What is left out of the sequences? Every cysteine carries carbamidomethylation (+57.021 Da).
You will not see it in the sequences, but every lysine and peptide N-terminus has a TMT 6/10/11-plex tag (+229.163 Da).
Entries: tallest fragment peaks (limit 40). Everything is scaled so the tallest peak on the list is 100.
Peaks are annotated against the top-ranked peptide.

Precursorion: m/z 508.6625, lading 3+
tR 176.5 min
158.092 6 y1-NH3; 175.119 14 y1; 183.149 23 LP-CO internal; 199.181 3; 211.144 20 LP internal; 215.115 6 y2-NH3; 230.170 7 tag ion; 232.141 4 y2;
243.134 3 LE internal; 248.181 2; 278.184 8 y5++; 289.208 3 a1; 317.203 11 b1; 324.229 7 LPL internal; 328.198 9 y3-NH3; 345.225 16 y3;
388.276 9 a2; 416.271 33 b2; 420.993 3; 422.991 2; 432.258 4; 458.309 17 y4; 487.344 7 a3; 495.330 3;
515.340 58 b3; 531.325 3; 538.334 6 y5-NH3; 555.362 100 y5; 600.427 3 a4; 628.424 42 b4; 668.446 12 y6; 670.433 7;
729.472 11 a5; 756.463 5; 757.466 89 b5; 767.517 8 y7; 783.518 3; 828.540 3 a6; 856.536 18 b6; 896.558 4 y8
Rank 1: SVVLEVLPLLGR
Reliability: secure
PTMs: only the fixed ones; Precursor error: +0.5 ppm; Matched intensity: 94%; Neutral mass: 1522.966 Da; Order not fixed by the main ion series: none

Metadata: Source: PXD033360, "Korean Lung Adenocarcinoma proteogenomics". Species sampled: Homo sapiens. Sample details: material: lung tissue; clinical group: never-smoker lung adenocarcinoma without EGFR or ALK alteration; extract: tryptic peptides, high-pH reversed-phase fraction, global proteome; fraction: 4. The peptides result from digestion with trypsin. The measurements used Q Exactive as the mass spectrometer and HCD for fragmentation.